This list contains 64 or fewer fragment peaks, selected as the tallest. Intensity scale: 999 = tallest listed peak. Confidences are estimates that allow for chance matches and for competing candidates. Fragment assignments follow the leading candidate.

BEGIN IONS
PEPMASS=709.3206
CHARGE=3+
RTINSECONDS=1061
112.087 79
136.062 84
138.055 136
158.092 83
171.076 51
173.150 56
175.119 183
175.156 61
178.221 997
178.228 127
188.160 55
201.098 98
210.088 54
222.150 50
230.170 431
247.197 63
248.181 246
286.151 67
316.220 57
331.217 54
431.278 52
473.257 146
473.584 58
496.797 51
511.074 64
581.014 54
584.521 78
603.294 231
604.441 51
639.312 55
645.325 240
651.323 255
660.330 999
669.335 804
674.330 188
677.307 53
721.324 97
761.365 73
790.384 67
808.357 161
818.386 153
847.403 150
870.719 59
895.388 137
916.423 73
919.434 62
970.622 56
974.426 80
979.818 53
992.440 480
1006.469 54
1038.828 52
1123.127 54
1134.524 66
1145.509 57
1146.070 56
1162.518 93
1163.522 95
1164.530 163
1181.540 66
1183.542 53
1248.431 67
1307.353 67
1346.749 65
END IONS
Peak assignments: y1 = 175.12; y8 = 721.32; y9 = 808.36; y10 = 895.39; y11 = 992.44; b5 = 603.29; b6 = 674.33; b7 = 761.37; b8 = 818.39; b9 = 919.43; b10 = 1006.47; b11 = 1134.52; y1-NH3 = 158.09; y11-H2O = 974.43; Imm-R-NH3 = 112.09; tag ion = 230.17
Leading candidate: (tmt)-DGSGGASGTSQPSSGGGSSNSR (very strong)
Modifications: a TMT 6/10/11-plex tag on the N-terminus; Monoisotopic mass: 2124.9471 Da; Precursor mass error: -3.3 ppm; Bonds covered: 11 of 21; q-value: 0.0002; From protein: Cyclin-dependent kinase 12 (Cdk12, Q14AX6); Residues: 12-33; Organism: Mus musculus; Measured neutral mass: 2124.940 Da; Residues whose order the peaks leave open: D1-G5, G15-S21

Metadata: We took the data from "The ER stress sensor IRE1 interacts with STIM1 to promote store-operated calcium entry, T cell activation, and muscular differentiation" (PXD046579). Source species: Mus musculus. Conditions of this sample: strain: mouse embryonic fibroblasts; material: cells; medium: 25 mM glucose medium; extract: Fe-NTA phosphopeptide enrichment; mixed genotypes: IRE1 knockout and IRE1 knockout with IRE1-HA re-expression. The protease used was trypsin. Instrument used: Orbitrap Fusion Lumos. Fragmentation used: HCD.